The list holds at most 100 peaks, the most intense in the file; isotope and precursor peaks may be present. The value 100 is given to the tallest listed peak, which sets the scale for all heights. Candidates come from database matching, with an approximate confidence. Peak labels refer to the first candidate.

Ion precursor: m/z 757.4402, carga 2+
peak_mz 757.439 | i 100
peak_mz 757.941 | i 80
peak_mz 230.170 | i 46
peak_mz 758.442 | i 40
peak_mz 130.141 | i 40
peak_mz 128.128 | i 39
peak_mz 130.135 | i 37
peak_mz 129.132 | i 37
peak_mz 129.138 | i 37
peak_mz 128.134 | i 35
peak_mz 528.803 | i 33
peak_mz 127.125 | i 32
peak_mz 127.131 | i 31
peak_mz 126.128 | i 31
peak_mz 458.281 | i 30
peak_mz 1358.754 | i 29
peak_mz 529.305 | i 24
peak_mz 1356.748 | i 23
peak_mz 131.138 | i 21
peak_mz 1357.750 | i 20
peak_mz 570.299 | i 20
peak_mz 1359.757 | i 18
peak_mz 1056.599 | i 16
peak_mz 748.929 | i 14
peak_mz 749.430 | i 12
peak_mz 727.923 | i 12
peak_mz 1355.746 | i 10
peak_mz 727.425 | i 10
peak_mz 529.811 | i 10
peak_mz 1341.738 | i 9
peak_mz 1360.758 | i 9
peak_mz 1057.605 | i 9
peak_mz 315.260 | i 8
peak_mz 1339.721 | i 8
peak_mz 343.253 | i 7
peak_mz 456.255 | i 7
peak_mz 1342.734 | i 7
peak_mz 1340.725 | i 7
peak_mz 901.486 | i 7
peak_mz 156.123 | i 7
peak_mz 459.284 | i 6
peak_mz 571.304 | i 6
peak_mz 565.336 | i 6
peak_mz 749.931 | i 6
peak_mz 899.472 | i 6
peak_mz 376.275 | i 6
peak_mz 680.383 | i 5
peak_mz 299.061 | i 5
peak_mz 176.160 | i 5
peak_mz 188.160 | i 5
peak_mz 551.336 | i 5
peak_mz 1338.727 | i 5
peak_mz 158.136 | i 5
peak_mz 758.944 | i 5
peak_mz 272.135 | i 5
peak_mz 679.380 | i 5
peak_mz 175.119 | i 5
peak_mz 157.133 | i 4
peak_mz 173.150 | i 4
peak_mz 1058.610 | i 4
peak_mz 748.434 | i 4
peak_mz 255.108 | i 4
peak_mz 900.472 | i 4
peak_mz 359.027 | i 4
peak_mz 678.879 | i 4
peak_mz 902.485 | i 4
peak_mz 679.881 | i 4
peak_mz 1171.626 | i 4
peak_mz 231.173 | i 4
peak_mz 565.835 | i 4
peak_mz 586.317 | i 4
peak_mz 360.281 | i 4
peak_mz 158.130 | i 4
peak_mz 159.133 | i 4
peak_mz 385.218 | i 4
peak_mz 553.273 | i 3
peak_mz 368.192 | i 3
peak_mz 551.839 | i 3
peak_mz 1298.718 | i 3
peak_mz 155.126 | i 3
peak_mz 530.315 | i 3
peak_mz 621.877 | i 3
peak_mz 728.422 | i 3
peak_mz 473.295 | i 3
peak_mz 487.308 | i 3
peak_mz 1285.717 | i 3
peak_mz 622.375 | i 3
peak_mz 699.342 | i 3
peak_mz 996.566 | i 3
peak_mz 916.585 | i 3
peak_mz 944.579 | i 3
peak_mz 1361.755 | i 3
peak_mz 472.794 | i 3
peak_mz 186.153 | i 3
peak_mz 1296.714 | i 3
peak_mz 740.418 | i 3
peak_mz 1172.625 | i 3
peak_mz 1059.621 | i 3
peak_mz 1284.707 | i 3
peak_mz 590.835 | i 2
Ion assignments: 757.439 precursor++; 757.941 precursor++ isotope; 230.170 intact tag; 758.442 precursor++ 2nd isotope; 130.141 reporter ion; 128.128 reporter ion; 130.135 reporter ion; 129.132 reporter ion; 129.138 reporter ion; 128.134 reporter ion; 528.803 y7++; 127.125 reporter ion; 127.131 reporter ion; 126.128 reporter ion; 458.281 b2; 529.305 y7++ isotope; 131.138 reporter ion; 570.299 y5; 1056.599 y7; 748.929 precursor-NH3++; 749.430 precursor-NH3++ isotope; 529.811 y7++ 2nd isotope; 1057.605 y7 isotope; 315.260 a1; 343.253 b1; 456.255 y4; 459.284 b2 isotope; 571.304 y5 isotope; 565.336 b6++; 749.931 precursor-NH3++ 2nd isotope; 758.944 precursor++ 3rd isotope; 272.135 y2; 175.119 y1; 1058.610 y7 2nd isotope; 748.434 precursor-H2O++; 255.108 y2-NH3; 1171.626 y8; 231.173 intact tag isotope; 565.835 b6++ isotope; 586.317 y8++; 385.218 y3; 553.273 y5-NH3; 368.192 y3-NH3; 530.315 y7++ 3rd isotope; 621.877 b7++; 473.295 b4++ isotope; 622.375 b7++ isotope; 699.342 y6; 916.585 a4; 944.579 b4; 472.794 b4++; 1172.625 y8 isotope; 1059.621 y7 3rd isotope
Peptide call: [TMT6plex]-LDK[TMT6plex]ENAID[Dehydrated]R
Probability correct: 45%
Runners-up: [TMT6plex]-LDK[TMT6plex]ENALD[Dehydrated]R (45%)
The I/L forms fit the peaks equally well.
Measured neutral mass: 1512.866 Da

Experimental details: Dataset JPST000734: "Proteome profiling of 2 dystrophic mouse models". Species: Mus musculus. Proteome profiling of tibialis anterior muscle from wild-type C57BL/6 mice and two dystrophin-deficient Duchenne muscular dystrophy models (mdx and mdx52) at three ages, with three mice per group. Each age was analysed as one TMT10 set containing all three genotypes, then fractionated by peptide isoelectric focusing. Sample details: strain: C57BL/6 background; material: tibialis anterior muscle; health: mixed: healthy and Duchenne muscular dystrophy models; multiplexed genotypes: wild type, mdx, mdx52 (3 mice each); fraction: IEF fraction 50. Digestion was done with trypsin. MS/MS on Q Exactive, fragmentation by HCD.